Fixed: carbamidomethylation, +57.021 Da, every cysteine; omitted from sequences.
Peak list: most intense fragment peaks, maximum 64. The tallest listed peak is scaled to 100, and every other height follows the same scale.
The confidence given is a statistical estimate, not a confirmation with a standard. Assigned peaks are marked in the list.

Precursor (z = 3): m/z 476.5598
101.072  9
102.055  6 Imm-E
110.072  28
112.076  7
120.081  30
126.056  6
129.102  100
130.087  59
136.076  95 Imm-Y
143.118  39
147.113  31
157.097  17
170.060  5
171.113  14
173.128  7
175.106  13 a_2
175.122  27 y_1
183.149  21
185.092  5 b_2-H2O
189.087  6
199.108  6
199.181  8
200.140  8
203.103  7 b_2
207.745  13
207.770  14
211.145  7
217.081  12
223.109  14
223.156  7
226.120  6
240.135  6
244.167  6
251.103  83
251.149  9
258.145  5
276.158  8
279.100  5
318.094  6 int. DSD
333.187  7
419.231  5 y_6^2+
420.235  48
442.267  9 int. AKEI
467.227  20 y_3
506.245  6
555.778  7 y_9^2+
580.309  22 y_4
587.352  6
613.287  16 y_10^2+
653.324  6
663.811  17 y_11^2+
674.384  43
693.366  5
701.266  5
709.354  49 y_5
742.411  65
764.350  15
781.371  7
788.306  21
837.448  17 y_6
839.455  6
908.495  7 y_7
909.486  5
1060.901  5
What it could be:
- TTDSDAKEIYER	high, 99%
Modified residues: none
Molecular formula: C59H94N16O25
Calculated mass: 1426.6576 Da
Precursor error: -0.0 ppm
Explained intensity: 28%
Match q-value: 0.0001
Protein: Unconventional myosin-Vc (MYO5C, Q9NQX4)
Position in protein: 1646-1657
Precursor neutral mass: 1426.658 Da
Order not fixed by the main ion series: S4-D5, Y10-E11

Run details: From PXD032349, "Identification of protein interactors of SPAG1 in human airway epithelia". Sample organism: Homo sapiens. The digest was prepared with trypsin. Tandem mass spectra were obtained on Q Exactive HF by means of HCD fragmentation.